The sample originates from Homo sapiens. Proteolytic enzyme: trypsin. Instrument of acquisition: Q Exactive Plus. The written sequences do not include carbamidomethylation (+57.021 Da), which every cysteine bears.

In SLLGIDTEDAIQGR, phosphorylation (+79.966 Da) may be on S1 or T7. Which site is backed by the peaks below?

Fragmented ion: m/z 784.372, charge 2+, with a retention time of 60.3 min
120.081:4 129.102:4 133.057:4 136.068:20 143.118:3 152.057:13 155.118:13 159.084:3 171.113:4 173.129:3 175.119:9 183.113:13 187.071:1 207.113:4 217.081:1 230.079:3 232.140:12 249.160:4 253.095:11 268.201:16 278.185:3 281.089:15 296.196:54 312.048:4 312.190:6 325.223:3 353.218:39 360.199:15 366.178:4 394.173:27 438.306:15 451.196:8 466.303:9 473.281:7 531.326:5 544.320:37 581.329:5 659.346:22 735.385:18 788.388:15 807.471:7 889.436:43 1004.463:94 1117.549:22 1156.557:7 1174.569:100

It is on S1, making the peptide S(ph)LLGIDTEDAIQGR. S1 fits y8 at 889.436, y9 at 1004.463 and y11 at 1174.569; the alternative, T7, fails to.

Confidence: very strong
Fragment matches:
mz,ion
143.118,int(LG-CO)
171.113,int(LG)
175.119,y1
183.113,b2-H3PO4
187.071,int(DA)
217.081,int(DT)
232.140,y2
253.095,a2
281.089,b2
296.196,b3-H3PO4
353.218,b4-H3PO4
360.199,y3
366.178,a3
394.173,b3
451.196,b4
466.303,b5-H3PO4
473.281,y4
544.320,y5
581.329,b6-H3PO4
659.346,y6
735.385,precursor-H3PO4++
788.388,y7
889.436,y8
1004.463,y9
1117.549,y10
1156.557,y11-H2O
1174.569,y11